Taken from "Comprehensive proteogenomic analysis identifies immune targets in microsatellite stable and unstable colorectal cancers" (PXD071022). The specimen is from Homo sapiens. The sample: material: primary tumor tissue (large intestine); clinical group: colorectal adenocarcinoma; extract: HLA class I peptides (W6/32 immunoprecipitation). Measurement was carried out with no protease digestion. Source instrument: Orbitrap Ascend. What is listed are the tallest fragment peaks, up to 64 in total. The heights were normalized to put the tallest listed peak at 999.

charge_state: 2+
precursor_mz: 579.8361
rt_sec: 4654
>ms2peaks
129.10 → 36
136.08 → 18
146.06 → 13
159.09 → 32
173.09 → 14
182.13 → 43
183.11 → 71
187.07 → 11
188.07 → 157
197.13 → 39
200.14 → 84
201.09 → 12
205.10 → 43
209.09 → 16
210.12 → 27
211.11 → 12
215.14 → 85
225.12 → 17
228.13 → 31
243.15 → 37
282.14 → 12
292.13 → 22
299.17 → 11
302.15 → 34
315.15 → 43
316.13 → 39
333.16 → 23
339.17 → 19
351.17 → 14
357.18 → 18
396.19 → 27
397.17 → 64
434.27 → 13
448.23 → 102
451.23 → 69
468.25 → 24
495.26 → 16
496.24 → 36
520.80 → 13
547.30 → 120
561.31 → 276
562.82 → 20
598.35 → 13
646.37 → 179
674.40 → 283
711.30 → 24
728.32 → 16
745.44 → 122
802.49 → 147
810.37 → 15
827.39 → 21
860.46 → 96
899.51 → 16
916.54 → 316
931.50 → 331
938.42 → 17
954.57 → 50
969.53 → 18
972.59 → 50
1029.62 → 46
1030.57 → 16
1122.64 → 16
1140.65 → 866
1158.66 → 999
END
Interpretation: ELNKILRSW - almost certain
PTMs: none
Chemical formula: C53H87N15O14
Calculated monoisotopic mass: 1157.6557 Da
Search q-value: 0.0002
Protein: Zinc finger MYM-type protein 2 (ZMYM2, Q9UBW7)
Location: 1174-1182
Species: Homo sapiens
Precursor neutral mass: 1157.658 Da
Residues whose order the peaks leave open: none
Peak identities:
205.10 → y1
292.13 → y2
448.23 → y3
561.31 → y4
674.40 → y5
802.49 → y6
916.54 → y7
1029.62 → y8
357.18 → b3
598.35 → b5
434.27 → b7^2
954.57 → b8
899.51 → y7-17
225.12 → b2-18
339.17 → b3-18
468.25 → b4-17
215.14 → a2
1158.66 → prec
159.09 → imm(W)
Apparently also in the isolation window: QVADVVVSRW [z=2] - b2 228.13, b3 299.17, y4 547.30, y5 646.37, y6 745.44, y7 860.46, y8 931.50, y9 1030.57